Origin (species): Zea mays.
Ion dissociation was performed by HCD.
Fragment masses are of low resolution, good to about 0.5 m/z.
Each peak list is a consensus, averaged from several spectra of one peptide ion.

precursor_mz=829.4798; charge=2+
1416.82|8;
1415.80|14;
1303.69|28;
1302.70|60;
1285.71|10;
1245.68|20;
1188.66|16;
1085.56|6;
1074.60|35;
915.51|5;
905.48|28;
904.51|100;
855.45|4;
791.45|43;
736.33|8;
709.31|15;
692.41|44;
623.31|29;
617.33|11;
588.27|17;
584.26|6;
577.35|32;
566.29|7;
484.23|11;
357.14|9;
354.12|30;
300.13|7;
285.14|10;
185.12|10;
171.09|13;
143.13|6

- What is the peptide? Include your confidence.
  1) ELLGGNGILVDFLVAK, firm, 99%

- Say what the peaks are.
  904.51 is y8; 1302.70 is y13; 692.41 is y6; 791.45 is y7; 1074.60 is y10; 577.35 is y5; 623.31 is b7-18; 1303.69 is y13 isotope; 905.48 is y8 isotope; 1245.68 is y12; 1188.66 is y11; 1415.80 is y14; 1285.71 is y13-17; 1416.82 is y14 isotope; 736.33 is b8-18; 566.29 is b6-18; 300.13 is y3-17; 584.26 is b6

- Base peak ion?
  m/z 904.51 is due to y8, that is, the last 8 residues (LVDFLVAK), charge 1+.

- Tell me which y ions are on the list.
  y5, y6, y7, y8, y10, y11, y12, y13 and y14.